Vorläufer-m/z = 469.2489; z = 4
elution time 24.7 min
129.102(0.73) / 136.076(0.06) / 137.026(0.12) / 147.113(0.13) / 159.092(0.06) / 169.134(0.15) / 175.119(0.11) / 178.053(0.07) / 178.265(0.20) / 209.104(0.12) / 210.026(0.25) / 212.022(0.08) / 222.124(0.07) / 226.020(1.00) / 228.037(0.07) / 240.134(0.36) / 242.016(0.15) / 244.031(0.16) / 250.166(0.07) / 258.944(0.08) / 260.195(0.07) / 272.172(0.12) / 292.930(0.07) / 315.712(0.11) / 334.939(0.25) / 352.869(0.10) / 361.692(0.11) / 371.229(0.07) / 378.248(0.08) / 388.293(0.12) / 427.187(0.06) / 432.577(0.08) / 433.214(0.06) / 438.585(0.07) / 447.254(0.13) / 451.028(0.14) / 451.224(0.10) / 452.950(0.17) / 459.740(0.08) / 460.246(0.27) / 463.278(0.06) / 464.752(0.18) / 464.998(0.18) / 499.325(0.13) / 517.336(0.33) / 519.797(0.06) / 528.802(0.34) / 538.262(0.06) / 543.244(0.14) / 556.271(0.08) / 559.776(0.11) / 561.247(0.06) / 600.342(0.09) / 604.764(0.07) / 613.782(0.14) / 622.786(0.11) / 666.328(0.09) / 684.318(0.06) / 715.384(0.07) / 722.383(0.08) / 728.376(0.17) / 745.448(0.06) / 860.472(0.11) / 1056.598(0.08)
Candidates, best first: {"EKTSDEKPVDDIEKIK": "firm, 99%"}
Mods: none; Calculated mass: 1872.9680 Da; Mass error: -0.8 ppm; Intensity explained: 42%; Bond coverage: 9 of 15; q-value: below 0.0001; Protein: Large ribosomal subunit protein uL1m (Mrpl1, Q99N96); Precursor neutral mass: 1872.966 Da
Marked peaks:
| m/z | ion |
|---|---|
| 147.11 | y1 |
| 260.20 | y2 |
| 388.29 | y3 |
| 517.34 | y4 |
| 315.71 | y5^2 |
| 745.45 | y6 |
| 860.47 | y7 |
| 1056.60 | y9 |
| 528.80 | y9^2 |
| 352.87 | y9^3 |
| 438.59 | y11^3 |
| 561.25 | b5 |
| 622.79 | b11^2 |
| 129.10 | y1-H2O |
| 499.33 | y4-H2O |
| 250.17 | y4-H2O^2 |
| 519.80 | y9-H2O^2 |
| 240.13 | b2-H2O |
| 543.24 | b5-H2O |
| 556.27 | b10-H2O^2 |
| 613.78 | b11-H2O^2 |
| 464.75 | prec-H2O^4 |
| 465.00 | prec-NH3^4 |
| 371.23 | int. IEK |

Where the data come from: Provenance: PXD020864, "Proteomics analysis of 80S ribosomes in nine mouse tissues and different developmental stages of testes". The sample is from Mus musculus. Recorded for this sample: material: liver; time: adult; extract: 80S ribosome (monosome) proteins. Enzyme used for proteolysis: trypsin. Tandem mass spectra were obtained on Orbitrap Fusion Lumos by means of HCD fragmentation.